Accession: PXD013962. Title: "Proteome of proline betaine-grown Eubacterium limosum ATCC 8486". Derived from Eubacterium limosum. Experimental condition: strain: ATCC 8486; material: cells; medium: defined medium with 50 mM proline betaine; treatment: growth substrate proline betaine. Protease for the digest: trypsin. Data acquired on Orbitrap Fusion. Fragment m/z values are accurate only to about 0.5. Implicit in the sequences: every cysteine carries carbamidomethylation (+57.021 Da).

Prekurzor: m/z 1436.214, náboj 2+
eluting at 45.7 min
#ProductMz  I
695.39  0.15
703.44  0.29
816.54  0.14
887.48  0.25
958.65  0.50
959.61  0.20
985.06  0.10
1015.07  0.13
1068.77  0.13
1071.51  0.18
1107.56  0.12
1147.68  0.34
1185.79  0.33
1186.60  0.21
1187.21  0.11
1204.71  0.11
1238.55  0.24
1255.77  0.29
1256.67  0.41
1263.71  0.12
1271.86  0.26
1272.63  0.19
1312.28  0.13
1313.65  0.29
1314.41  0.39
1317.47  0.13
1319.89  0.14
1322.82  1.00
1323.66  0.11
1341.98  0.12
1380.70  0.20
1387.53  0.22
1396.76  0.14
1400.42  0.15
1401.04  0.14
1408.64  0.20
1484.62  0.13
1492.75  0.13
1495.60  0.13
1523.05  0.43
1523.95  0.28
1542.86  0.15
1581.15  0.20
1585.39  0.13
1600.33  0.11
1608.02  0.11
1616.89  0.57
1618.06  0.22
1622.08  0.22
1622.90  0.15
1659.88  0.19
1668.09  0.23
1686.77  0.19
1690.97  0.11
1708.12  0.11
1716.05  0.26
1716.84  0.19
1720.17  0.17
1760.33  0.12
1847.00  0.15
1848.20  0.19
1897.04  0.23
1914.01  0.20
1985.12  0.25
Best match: LNPQEISNEMVCSIANLAALGVDGIDK, 90%
Matched intensity: 43%; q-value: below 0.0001; Order not fixed by the main ion series: L1-N2, P3-I6, S7-E9, C12-I14, N16-L17, G21-K27
Peak labels:
703.44 → y7
816.54 → y8
887.48 → y9
958.65 → y10
1185.79 → y12
1256.67 → y13
1616.89 → y16
1716.05 → y17
1847.00 → y18
1322.82 → y25++
695.39 → b6
1255.77 → b11
1686.77 → b15
1914.01 → b17
1985.12 → b18
1897.04 → b17-NH3
959.61 → y10 isotope
1186.60 → y12 isotope
1618.06 → y16 isotope